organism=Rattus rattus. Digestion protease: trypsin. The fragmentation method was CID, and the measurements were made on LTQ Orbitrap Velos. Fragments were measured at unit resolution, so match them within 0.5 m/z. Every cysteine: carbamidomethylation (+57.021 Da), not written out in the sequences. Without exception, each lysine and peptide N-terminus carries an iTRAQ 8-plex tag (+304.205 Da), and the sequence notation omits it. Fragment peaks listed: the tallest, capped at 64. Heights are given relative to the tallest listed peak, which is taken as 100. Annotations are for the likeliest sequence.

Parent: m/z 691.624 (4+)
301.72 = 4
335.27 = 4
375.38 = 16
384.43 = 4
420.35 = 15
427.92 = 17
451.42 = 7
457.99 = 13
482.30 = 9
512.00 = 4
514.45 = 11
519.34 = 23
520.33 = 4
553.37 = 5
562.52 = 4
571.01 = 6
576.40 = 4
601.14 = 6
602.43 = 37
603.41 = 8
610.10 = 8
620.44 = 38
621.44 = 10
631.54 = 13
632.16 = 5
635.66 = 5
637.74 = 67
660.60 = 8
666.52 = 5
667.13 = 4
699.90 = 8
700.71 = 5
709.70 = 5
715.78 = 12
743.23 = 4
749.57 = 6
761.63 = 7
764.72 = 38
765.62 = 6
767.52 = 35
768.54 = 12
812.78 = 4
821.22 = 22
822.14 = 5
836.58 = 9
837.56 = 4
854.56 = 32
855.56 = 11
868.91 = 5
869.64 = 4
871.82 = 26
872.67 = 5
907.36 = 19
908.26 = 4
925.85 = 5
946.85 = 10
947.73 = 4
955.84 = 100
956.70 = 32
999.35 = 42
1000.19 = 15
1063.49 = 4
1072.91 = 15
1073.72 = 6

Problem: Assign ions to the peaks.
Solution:
ion	m/z
y2	335.27
y3	482.30
y4^2	457.99
y5^2	514.45
y6^2	571.01
y8^2	699.90
y9^2	764.72
y10^2	821.22
y11^2	871.82
y12^2	907.36
y13^2	955.84
y13^3	637.74
y14^2	999.35
y15^2	1072.91
y15^3	715.78
b1	420.35
b2	519.34
b3	620.44
b4	767.52
b5	854.56
b5^2	427.92
b3-H2O	602.43
b5-H2O	836.58
b9-H2O^2	610.10
b2 isotope	520.33
b3-H2O isotope	603.41
b3 isotope	621.44
b4 isotope	768.54
b5-H2O isotope	837.56
b5 isotope	855.56

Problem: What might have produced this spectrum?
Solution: DVTFSPATIEEELIKFCR, 0.99

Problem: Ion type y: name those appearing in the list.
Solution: y2, y3, y4, y5, y6, y8, y9, y10, y11, y12, y13, y14 and y15.

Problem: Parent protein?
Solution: Mesencephalic astrocyte-derived neurotrophic factor (Manf, P0C5H9, Rattus norvegicus), residues 45 to 62 (other genes whose proteins hold it: 1).

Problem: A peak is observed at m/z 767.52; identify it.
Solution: Assignment for m/z 767.52: b4, i.e. the first 4 residues (DVTF), charge 1+.